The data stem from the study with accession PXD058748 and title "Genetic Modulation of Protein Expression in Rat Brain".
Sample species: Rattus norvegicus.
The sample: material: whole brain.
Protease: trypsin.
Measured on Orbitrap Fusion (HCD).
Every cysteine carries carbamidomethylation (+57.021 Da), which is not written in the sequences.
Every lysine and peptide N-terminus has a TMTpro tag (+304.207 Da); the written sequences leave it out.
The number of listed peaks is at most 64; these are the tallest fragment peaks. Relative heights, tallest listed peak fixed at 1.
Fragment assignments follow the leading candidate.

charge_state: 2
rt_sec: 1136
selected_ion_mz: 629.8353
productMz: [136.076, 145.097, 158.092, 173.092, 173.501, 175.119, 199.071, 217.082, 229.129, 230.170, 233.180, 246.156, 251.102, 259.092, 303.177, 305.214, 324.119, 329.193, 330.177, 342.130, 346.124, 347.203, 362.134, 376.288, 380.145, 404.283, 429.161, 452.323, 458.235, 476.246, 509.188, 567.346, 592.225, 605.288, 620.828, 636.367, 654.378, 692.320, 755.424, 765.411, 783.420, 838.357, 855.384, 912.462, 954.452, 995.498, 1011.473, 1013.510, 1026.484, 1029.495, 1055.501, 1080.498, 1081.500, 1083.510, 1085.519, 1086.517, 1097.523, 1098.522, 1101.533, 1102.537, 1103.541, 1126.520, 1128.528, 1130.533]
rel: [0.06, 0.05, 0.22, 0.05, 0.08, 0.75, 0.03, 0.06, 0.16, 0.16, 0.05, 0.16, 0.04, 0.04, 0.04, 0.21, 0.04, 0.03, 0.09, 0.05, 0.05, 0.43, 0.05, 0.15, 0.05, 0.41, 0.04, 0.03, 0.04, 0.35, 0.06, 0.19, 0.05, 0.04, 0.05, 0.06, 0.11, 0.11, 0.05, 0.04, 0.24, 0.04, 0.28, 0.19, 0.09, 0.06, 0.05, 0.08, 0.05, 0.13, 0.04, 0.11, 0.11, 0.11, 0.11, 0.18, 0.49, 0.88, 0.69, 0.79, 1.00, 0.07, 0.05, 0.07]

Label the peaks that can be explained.
m/z 175.119: y(1)
m/z 246.156: y(2)
m/z 347.203: y(3)
m/z 476.246: y(4)
m/z 605.288: y(5)
m/z 692.320: y(6)
m/z 855.384: y(7)
m/z 404.283: b(1)
m/z 567.346: b(2)
m/z 654.378: b(3)
m/z 783.420: b(4)
m/z 912.462: b(5)
m/z 1013.510: b(6)
m/z 158.092: y(1)-NH3
m/z 229.129: y(2)-NH3
m/z 329.193: y(3)-H2O
m/z 330.177: y(3)-NH3
m/z 458.235: y(4)-H2O
m/z 838.357: y(7)-NH3
m/z 636.367: b(3)-H2O
m/z 765.411: b(4)-H2O
m/z 995.498: b(6)-H2O
m/z 376.288: a(1)
m/z 755.424: a(4)
m/z 620.828: p-H2O++
m/z 145.097: internal TA-CO
m/z 173.092: internal TA
m/z 199.071: internal SE-H2O
m/z 217.082: internal SE
m/z 251.102: internal YS
m/z 259.092: internal EE
m/z 346.124: internal SEE
m/z 362.134: internal YSE-H2O
m/z 380.145: internal YSE
m/z 509.188: internal YSEE
m/z 136.076: imm Y
m/z 305.214: tag ion

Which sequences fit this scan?
VYSEETAR (confidence 99%)

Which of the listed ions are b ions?
b1, b2, b3, b4, b5 and b6.

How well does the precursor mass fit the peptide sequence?
m/z calculated: 629.8336. Resulting error: +2.8 ppm.